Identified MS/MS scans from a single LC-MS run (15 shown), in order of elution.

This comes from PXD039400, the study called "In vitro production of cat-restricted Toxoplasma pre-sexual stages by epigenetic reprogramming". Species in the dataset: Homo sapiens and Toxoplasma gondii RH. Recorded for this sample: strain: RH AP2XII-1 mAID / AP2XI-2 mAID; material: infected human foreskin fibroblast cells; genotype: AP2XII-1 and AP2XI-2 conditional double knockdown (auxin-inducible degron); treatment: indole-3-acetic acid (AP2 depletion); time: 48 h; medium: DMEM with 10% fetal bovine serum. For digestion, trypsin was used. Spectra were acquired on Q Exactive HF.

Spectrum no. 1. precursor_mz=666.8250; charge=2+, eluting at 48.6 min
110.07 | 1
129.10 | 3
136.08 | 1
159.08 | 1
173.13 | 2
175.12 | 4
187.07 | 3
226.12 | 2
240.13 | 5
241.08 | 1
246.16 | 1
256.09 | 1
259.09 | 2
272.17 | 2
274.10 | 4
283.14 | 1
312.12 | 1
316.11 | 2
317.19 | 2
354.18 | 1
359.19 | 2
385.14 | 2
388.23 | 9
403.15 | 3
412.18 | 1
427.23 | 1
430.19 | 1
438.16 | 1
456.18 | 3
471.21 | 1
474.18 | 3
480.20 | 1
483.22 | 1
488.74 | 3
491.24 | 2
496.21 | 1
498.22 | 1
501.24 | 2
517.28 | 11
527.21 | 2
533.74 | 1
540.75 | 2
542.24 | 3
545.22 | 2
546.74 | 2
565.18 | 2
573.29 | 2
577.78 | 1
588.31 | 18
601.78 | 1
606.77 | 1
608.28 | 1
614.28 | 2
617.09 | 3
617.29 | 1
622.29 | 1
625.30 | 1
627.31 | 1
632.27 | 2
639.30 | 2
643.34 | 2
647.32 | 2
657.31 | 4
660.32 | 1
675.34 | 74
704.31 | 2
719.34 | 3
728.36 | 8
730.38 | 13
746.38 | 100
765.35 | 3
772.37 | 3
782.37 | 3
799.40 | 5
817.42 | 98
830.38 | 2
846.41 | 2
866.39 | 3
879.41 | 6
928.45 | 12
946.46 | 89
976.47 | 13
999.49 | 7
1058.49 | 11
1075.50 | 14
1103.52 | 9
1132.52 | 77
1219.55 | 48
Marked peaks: internal AS 159.08 | a2+ 173.13 | y1+ 175.12 | internal GE 187.07 | b3-H2O+ 240.13 | internal EE-H2O 241.08 | y2+ 246.16 | internal SGE-H2O 256.09 | internal EE 259.09 | internal SGE 274.10 | internal GEE 316.11 | y3+ 317.19 | y4+ 388.23 | internal SGEE 403.15 | b5-H2O+ 498.22 | y5+ 517.28 | y6+ 588.31 | y7+ 675.34 | y8+ 746.38 | y9-H2O+ 799.40 | y9+ 817.42 | y10-H2O+ 928.45 | y10+ 946.46 | y11+ 1075.50 | y12+ 1132.52 | y13+ 1219.55
Suggested sequence: LSGEEAASAEAAAR
Confidence: secure, 99%
Mods: none
Formula: C53H89N17O23
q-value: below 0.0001
Order not shown by the fragments: none

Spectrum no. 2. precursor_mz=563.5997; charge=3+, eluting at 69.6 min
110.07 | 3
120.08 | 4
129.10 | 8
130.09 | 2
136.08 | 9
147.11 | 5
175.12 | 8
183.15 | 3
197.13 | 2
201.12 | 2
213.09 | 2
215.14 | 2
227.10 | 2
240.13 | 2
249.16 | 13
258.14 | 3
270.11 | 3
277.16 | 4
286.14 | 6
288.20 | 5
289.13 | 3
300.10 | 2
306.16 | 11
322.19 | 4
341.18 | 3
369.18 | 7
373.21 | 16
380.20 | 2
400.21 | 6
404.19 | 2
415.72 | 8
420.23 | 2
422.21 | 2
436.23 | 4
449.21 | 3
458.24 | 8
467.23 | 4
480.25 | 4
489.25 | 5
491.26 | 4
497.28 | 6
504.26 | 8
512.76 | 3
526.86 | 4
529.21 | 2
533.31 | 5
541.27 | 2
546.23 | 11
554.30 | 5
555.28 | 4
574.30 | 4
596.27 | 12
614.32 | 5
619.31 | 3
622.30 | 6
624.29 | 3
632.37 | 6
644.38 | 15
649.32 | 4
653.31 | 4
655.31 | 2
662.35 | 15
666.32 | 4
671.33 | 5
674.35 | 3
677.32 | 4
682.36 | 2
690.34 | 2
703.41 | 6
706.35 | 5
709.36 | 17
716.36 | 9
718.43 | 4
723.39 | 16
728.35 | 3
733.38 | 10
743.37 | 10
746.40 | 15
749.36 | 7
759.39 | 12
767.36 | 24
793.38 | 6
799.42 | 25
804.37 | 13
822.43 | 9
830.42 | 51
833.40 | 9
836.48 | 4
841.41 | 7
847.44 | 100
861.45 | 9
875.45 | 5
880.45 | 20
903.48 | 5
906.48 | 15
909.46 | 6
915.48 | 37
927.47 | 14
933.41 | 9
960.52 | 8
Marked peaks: y1-H2O+ 129.10 | y1-NH3+ 130.09 | y1+ 147.11 | b5-H2O++ 240.13 | y2-H2O+ 258.14 | y3+ 373.21 | b5-NH3+ 480.25 | b5+ 497.28 | y4+ 504.26 | y5+ 690.34 | y7+ 804.37 | y8+ 933.41
Suggested sequence: KVPGDVC(+57.02)EGGWMPEK
Confidence: probable, 90%
Mods: carbamidomethylation on C7
Formula: C73H113N19O23S2
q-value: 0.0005
Order not shown by the fragments: K1-D5, V6-C7, P13-E14

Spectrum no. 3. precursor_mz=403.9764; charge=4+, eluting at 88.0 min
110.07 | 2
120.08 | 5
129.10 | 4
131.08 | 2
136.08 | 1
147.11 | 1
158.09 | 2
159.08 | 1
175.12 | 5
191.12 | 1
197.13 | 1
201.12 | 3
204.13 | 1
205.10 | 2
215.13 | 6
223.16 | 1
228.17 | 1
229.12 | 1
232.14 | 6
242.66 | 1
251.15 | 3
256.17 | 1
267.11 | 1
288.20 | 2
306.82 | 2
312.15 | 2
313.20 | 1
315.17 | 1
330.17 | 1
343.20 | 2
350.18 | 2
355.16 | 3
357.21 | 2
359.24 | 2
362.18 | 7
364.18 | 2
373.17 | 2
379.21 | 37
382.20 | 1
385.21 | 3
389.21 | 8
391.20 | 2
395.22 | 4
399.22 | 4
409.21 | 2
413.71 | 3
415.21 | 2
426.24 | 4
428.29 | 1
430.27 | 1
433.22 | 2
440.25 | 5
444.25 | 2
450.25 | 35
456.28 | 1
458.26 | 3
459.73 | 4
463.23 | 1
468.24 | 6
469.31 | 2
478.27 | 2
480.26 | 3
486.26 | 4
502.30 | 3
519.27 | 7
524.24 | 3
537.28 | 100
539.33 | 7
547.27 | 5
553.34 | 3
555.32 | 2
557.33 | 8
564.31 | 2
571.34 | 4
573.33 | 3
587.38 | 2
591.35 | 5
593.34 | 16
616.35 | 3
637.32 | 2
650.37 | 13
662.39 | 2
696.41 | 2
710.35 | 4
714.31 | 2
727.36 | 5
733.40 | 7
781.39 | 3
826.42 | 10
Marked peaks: imm H 110.07 | imm F 120.08 | y1-H2O+ 129.10 | y1+ 147.11 | y2+ 204.13 | y3-NH3+ 315.17 | y13++++ 343.20 | b6++ 364.18 | y4+ 389.21 | b7++ 413.71 | y5+ 502.30 | y6+ 573.33 | b6+ 727.36 | b7+ 826.42
Suggested sequence: KDHFQAVITAIGQGK
Confidence: probable, 90%
Mods: none
Formula: C72H117N21O21
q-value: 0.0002
Order not shown by the fragments: K1-D2, H3-A6, I8-T9, G12-Q13

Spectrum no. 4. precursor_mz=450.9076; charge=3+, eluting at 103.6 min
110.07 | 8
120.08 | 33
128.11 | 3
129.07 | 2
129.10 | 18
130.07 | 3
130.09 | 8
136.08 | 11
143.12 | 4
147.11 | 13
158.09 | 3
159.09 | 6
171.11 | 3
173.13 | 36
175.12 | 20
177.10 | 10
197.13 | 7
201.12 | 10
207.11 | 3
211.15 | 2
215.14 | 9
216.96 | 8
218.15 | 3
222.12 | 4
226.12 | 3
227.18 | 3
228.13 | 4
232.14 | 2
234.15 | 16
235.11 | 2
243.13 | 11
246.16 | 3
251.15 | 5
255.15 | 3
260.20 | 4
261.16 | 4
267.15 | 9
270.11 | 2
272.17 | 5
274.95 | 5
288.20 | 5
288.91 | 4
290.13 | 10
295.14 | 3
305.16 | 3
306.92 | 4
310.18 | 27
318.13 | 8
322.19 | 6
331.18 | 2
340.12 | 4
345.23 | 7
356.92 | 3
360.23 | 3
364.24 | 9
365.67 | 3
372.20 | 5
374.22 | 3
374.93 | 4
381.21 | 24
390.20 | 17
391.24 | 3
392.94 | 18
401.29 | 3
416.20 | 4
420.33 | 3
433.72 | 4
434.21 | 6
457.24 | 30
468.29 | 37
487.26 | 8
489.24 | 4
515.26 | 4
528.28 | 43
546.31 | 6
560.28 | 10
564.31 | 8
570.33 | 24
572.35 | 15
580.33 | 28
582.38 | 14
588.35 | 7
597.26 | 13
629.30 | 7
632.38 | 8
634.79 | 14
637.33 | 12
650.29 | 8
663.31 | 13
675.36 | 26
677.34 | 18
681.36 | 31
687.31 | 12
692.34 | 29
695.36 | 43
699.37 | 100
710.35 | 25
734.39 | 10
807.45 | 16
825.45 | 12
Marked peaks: imm H 110.07 | imm F 120.08 | y1-H2O+ 129.10 | y1-NH3+ 130.09 | y1+ 147.11 | b2+ 227.18 | y2+ 234.15 | internal HSD 340.12 | b3+ 364.24 | y3+ 381.21 | y4+ 528.28 | y6-NH3+ 681.36 | b7-H2O+ 692.34 | b7+ 710.35
Suggested sequence: LLHSDSGLFFSK
Confidence: secure, 99%
Mods: none
Formula: C63H95N15O18
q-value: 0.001
Order not shown by the fragments: S4-G7

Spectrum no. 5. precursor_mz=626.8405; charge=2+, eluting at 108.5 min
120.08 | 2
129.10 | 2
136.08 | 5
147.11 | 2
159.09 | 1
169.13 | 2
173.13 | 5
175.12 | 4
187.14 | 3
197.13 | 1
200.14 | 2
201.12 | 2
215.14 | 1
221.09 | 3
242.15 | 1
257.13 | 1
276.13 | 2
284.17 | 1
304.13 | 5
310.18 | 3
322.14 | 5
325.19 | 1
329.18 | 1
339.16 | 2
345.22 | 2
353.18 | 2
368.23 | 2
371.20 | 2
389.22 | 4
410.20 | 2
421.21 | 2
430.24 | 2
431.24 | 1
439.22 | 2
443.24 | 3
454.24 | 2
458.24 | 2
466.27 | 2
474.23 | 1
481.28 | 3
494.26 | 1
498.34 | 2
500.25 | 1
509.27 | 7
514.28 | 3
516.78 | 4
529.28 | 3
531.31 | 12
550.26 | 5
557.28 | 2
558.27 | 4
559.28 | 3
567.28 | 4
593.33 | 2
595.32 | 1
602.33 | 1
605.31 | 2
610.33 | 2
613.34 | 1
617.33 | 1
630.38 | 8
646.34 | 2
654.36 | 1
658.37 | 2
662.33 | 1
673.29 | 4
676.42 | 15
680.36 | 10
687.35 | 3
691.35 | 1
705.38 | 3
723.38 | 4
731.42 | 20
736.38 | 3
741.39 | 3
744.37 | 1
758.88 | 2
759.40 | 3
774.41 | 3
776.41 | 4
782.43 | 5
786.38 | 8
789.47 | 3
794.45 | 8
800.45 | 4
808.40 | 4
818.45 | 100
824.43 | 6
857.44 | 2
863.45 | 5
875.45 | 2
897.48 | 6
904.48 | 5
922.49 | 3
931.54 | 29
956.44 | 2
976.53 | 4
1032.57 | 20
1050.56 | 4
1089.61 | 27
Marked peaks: imm Y 136.08 | y1+ 175.12 | internal TI-CO 187.14 | internal TI-H2O 197.13 | internal TI 215.14 | b2+ 221.09 | b3-H2O+ 304.13 | b3+ 322.14 | y3+ 345.22 | y8++ 466.27 | internal STVW 474.23 | y4-NH3+ 514.28 | y4+ 531.31 | y5+ 630.38 | y6+ 731.42 | y7-H2O+ 800.45 | y7+ 818.45 | y8+ 931.54 | y10+ 1089.61
Suggested sequence: YGTISTVWVAR
Confidence: secure, 99%
Mods: none
Formula: C58H89N15O16
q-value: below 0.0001
Order not shown by the fragments: V9-A10
Likely co-fragmented peptide: TVQQILQEYK, charge 2, m/z 625.35; its peaks: y1+ 147.11 | b2+ 201.12 | y2+ 310.18 | b3+ 329.18 | y3+ 439.22 | y4+ 567.28 | y5+ 680.36

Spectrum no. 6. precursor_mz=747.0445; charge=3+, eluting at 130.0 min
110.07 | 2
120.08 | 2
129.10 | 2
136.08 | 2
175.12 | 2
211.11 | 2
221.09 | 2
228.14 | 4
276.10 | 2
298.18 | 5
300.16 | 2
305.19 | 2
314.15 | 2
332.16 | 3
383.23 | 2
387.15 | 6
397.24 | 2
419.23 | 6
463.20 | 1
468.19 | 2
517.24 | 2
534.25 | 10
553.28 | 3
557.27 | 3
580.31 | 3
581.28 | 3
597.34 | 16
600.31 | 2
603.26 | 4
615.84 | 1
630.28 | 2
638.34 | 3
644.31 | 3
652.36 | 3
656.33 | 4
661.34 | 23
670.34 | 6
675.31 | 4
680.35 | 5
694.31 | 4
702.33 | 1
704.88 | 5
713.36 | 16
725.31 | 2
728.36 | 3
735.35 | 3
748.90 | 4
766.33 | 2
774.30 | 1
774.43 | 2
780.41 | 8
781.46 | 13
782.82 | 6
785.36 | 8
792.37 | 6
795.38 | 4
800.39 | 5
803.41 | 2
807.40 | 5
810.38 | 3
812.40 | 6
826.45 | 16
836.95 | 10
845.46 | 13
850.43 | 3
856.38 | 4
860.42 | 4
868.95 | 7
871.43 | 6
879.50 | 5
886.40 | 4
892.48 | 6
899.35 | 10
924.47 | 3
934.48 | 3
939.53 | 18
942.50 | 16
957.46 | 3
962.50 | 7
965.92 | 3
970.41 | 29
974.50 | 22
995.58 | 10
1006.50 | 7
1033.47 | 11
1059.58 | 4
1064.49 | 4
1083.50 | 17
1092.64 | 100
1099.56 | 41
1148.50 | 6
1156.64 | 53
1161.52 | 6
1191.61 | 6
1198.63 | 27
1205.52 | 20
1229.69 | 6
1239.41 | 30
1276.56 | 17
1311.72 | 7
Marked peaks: imm H 110.07 | y1+ 175.12 | b2-NH3+ 211.11 | b2+ 228.14 | y5-CH4SO+ 597.34 | y11-H2O++ 638.34 | y5-NH3+ 644.31 | y5+ 661.34 | y6+ 774.43 | y14-CH4SO++ 780.41 | y7-CH4SO+ 781.46 | y14-H2O++ 803.41 | y14++ 812.40 | y7+ 845.46 | y15++ 868.95 | y16-NH3++ 924.47 | y17-CH4SO++ 974.50 | y17++ 1006.50 | y9+ 1059.58 | b9+ 1083.50 | y10-CH4SO+ 1092.64 | y10+ 1156.64
Suggested sequence: VQM(+15.99)QLNDTHPTIAIPELM(+15.99)R
Confidence: secure, 99%
Mods: oxidation on M3 and oxidation on M18
Formula: C95H159N27O31S2
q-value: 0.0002
Order not shown by the fragments: V1-Q2, M3-Q4, N6-H9, T11-I12, P15-M18

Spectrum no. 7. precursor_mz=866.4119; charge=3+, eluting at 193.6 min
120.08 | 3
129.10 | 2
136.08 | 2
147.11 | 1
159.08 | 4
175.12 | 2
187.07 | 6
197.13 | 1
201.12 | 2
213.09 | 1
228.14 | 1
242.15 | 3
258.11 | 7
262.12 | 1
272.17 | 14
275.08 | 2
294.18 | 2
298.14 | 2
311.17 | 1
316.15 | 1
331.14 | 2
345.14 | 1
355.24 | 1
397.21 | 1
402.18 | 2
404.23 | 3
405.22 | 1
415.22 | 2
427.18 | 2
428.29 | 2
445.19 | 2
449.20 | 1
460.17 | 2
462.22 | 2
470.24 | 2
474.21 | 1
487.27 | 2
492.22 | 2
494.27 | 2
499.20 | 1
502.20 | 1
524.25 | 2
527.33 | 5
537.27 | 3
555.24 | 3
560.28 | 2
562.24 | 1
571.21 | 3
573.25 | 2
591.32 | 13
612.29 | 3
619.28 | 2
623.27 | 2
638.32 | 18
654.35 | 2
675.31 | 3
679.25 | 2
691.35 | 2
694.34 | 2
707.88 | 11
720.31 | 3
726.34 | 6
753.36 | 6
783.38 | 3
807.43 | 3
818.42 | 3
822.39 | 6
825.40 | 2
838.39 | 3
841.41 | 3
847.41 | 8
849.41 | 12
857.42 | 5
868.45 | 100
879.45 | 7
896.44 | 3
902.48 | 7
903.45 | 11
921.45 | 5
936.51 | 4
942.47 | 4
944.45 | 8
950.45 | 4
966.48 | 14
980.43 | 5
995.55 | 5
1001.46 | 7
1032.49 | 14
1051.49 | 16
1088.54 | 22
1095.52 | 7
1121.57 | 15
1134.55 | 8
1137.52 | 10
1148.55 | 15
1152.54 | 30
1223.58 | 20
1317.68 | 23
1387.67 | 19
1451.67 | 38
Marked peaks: imm F 120.08 | y1-H2O+ 129.10 | y1+ 147.11 | b2+ 187.07 | internal LGA 242.15 | b3+ 258.11 | internal AGES 345.14 | internal LGAL 355.24 | internal C(+57.02)LGA 402.18 | y4+ 494.27 | b5-NH3+ 502.20 | y5+ 591.32 | y11++ 612.29 | b6+ 679.25 | y7+ 879.45 | y8-CH4SO+ 902.48 | y17++ 903.45 | y8+ 966.48 | y10-CH4SO+ 1088.54 | y9+ 1095.52 | y10+ 1152.54 | y11+ 1223.58 | y13-CH4SO+ 1387.67 | y13+ 1451.67
Suggested sequence: DAAFNC(+57.02)LGALINNAGESC(+57.02)KPSM(+15.99)LK
Confidence: secure, 99%
Mods: carbamidomethylation on C6, carbamidomethylation on C18 and oxidation on M22
Formula: C108H177N31O37S3
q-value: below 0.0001
Order not shown by the fragments: D1-A2, F4-C6, G8-I11, C18-K19, S21-L23

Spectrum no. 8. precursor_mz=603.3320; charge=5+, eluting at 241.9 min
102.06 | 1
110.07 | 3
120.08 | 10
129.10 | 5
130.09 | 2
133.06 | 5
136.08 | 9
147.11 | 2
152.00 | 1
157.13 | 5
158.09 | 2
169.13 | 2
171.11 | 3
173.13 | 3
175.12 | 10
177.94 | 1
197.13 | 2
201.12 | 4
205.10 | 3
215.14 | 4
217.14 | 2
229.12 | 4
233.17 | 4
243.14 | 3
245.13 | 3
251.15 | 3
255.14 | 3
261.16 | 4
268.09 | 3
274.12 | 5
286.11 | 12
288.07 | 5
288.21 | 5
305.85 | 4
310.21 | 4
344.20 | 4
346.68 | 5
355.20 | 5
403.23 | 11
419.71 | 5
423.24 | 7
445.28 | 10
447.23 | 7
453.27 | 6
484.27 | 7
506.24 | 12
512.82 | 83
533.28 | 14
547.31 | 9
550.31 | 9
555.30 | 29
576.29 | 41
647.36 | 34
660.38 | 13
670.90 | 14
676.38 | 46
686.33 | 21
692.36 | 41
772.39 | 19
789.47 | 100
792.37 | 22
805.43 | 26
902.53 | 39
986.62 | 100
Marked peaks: imm E 102.06 | imm H 110.07 | imm Y 136.08 | y1-NH3+ 158.09 | b2+ 171.11 | y1+ 175.12 | internal PLV 310.21 | y6++ 346.68 | y7++ 403.23 | y4+ 484.27 | y5+ 555.30 | y10++ 576.29 | y12++ 686.33 | y6+ 692.36 | y14++ 772.39 | y7+ 805.43
Suggested sequence: LGIVELLEHRPLVTAGYSC(+57.02)VLHAHTAR
Confidence: probable, 90%
Mods: carbamidomethylation on C19
Formula: C134H218N40O37S
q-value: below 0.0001
Order not shown by the fragments: L1-G2, I3-V13, T14-A15, G16-Y17, S18-V20, H24-A26

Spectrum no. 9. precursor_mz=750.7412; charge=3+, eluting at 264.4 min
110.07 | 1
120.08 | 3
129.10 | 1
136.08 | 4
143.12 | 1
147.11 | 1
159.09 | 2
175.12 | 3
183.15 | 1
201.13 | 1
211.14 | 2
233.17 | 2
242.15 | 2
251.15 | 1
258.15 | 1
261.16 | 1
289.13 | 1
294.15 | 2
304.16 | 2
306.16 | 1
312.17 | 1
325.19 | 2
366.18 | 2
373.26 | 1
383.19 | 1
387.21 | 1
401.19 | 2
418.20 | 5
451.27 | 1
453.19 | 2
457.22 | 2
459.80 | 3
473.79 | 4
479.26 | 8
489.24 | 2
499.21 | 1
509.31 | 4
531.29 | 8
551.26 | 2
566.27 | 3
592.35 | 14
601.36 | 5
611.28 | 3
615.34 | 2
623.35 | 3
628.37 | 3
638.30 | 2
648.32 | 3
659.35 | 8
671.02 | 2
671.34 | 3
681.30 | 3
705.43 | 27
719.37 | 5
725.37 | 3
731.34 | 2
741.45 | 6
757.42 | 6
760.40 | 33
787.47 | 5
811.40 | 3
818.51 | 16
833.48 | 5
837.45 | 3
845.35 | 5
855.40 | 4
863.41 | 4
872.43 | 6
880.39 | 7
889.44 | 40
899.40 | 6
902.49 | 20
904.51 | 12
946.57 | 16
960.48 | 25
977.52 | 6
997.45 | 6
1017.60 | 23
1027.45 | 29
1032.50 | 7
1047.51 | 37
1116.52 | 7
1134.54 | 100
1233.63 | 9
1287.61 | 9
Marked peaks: imm H 110.07 | y1+ 175.12 | a2+ 201.13 | internal LQ 242.15 | internal HL 251.15 | internal AVS 258.15 | y2+ 304.16 | b3+ 366.18 | y3-NH3+ 401.19 | y3+ 418.20 | a4+ 451.27 | b8++ 473.79 | b4+ 479.26 | b9++ 509.31 | y4+ 531.29 | b5+ 592.35 | y5+ 659.35 | b6+ 705.43 | y6+ 760.40 | b7+ 818.51 | y7+ 889.44 | b8+ 946.57 | y8+ 960.48 | b9+ 1017.60 | y9+ 1047.51 | y10-H2O+ 1116.52 | y10+ 1134.54 | y11+ 1233.63 | y12-NH3+ 1287.61
Suggested sequence: LDHLLLLQAVSSAETQLNER
Confidence: secure, 99%
Mods: none
Formula: C97H164N28O33
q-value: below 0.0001
Order not shown by the fragments: L1-H3

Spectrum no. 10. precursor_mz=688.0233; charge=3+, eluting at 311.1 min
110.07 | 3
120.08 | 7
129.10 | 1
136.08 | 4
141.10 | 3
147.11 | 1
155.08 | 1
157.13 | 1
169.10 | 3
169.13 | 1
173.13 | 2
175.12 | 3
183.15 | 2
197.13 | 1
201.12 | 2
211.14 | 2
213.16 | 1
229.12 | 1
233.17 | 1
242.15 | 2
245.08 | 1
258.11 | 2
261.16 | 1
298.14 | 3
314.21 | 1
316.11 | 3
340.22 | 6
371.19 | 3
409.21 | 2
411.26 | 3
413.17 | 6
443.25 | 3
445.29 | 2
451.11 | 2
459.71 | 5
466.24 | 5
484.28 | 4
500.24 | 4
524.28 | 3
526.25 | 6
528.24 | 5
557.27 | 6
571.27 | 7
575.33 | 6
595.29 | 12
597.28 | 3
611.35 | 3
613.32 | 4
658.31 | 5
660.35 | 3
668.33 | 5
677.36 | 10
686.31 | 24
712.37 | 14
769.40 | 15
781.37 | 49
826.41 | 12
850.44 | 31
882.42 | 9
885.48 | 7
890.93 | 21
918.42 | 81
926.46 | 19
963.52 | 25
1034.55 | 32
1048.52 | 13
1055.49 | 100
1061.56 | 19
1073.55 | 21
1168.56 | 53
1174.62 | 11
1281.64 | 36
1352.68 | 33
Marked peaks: imm H 110.07 | imm F 120.08 | internal PA-CO 141.10 | internal PA 169.10 | y1+ 175.12 | a2+ 183.15 | internal DL-CO 201.12 | b2+ 211.14 | internal DL 229.12 | internal ED 245.08 | y5++ 298.14 | internal AED 316.11 | internal DLAA 371.19 | internal PAED 413.17 | y7++ 459.71 | y4+ 466.24 | b5+ 526.25 | y8++ 528.24 | y5+ 595.29 | y11-NH3++ 668.33 | y12++ 712.37 | y6+ 781.37 | y14++ 826.41 | y15-NH3++ 882.42 | y15++ 890.93 | y7+ 918.42 | y16++ 926.46 | y8+ 1055.49 | y9+ 1168.56 | y10+ 1281.64 | y11+ 1352.68
Suggested sequence: IPAEDLAALIHHWESGFR
Confidence: secure, 99%
Mods: none
Formula: C95H140N26O26
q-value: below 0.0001
Order not shown by the fragments: I1-P2, S15-F17

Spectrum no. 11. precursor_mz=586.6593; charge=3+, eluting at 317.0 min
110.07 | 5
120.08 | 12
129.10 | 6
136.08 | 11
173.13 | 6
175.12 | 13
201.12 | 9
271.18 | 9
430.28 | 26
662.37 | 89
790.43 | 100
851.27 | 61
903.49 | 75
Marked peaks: internal SI-CO 173.13 | y1+ 175.12 | internal SI 201.12 | y2-NH3+ 271.18 | y4+ 430.28 | y6+ 662.37 | y7+ 790.43 | y8+ 903.49
Suggested sequence: INDAAGSIILQTMAALR
Confidence: probable, 90%
Mods: none
Formula: C75H132N22O24S
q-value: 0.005
Order not shown by the fragments: I1-I9, T12-M13, A14-L16

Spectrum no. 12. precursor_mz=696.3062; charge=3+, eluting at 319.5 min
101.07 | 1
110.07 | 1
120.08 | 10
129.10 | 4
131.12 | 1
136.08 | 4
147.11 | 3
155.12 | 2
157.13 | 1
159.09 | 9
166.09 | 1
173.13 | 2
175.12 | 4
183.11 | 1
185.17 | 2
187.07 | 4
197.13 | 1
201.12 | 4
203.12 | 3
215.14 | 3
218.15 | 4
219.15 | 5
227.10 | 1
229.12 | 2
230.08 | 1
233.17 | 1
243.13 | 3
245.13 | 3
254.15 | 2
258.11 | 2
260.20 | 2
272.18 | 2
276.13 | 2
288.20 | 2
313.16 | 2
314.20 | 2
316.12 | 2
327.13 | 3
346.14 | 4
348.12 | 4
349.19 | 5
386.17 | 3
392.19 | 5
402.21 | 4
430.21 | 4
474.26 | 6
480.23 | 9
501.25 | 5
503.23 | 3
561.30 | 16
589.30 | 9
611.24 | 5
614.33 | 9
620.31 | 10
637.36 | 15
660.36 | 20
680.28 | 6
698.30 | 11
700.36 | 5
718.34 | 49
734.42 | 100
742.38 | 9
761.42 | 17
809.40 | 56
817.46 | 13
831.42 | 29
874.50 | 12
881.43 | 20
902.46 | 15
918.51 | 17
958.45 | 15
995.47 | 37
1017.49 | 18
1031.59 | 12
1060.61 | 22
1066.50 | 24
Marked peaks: y1-H2O+ 129.10 | y1+ 147.11 | imm W 159.09 | y2-NH3+ 201.12 | a2+ 203.12 | y2+ 218.15 | b3+ 346.14 | internal SEM 348.12 | y3+ 349.19 | y4+ 480.23 | y7+ 809.40 | y8+ 995.47 | y9+ 1066.50
Suggested sequence: VMDMANETEAWLSEMMAK
Confidence: probable, 90%
Mods: none
Formula: C87H139N21O30S4
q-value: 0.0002
Order not shown by the fragments: V1-D3, M4-E9, L12-E14

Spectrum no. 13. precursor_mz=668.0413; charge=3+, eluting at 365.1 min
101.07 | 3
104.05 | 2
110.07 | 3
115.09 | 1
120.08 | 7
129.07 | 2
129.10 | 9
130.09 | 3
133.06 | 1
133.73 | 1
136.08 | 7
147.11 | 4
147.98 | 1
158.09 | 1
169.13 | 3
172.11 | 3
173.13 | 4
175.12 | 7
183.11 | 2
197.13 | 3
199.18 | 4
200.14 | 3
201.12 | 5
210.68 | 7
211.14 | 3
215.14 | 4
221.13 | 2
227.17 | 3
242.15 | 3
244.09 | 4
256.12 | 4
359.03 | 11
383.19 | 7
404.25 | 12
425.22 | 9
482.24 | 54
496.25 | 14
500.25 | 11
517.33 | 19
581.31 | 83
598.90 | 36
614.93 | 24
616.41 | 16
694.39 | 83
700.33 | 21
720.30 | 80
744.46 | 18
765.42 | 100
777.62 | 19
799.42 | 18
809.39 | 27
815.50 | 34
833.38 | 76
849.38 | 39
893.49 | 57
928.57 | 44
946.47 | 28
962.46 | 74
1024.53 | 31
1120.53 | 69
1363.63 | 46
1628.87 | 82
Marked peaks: imm Q 101.07 | imm M 104.05 | imm F 120.08 | y1-H2O+ 129.10 | y1-NH3+ 130.09 | y1+ 147.11 | y4+ 404.25 | y5+ 517.33 | y6+ 616.41 | b6+ 720.30 | y7+ 744.46 | y8+ 815.50 | b7+ 833.38 | y9+ 928.57 | b8+ 946.47
Suggested sequence: APFM(+15.99)EQLLQLAQVLGTVK
Confidence: secure, 99%
Mods: oxidation on M4
Formula: C91H152N22O26S
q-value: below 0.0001
Order not shown by the fragments: A1-Q6, G15-V17

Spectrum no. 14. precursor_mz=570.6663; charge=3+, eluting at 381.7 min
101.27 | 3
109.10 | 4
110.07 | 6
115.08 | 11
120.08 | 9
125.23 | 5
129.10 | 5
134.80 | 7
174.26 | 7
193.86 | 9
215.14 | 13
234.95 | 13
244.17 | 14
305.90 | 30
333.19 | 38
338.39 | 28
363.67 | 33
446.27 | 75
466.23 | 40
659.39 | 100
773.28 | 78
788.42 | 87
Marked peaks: y3+ 333.19 | y4+ 446.27 | b5-H2O+ 466.23 | y6+ 659.39 | y7+ 788.42
Suggested sequence: EGSPLVLLLENVIASR
Confidence: probable, 90%
Mods: none
Formula: C76H132N20O24
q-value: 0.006
Order not shown by the fragments: E1-L9, N11-V12, A14-R16

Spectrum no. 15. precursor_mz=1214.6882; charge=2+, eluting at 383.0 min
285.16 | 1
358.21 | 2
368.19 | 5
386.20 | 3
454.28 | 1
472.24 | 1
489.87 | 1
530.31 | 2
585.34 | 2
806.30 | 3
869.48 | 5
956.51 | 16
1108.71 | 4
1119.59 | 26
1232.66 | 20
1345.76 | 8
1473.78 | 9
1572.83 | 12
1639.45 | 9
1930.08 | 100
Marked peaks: b3+ 285.16 | internal PLF 358.21 | b4-H2O+ 368.19 | b4+ 386.20 | y4+ 530.31 | y7+ 869.48 | y8+ 956.51 | y9+ 1119.59 | y10+ 1232.66 | y11+ 1345.76 | y12+ 1473.78 | y16+ 1930.08
Suggested sequence: GLNTIPLFVQLLYSPIENIQR
Confidence: secure, 99%
Mods: none
Formula: C113H182N28O31
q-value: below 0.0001
Order not shown by the fragments: G1-N3, P6-V9, P15-E17, N18-R21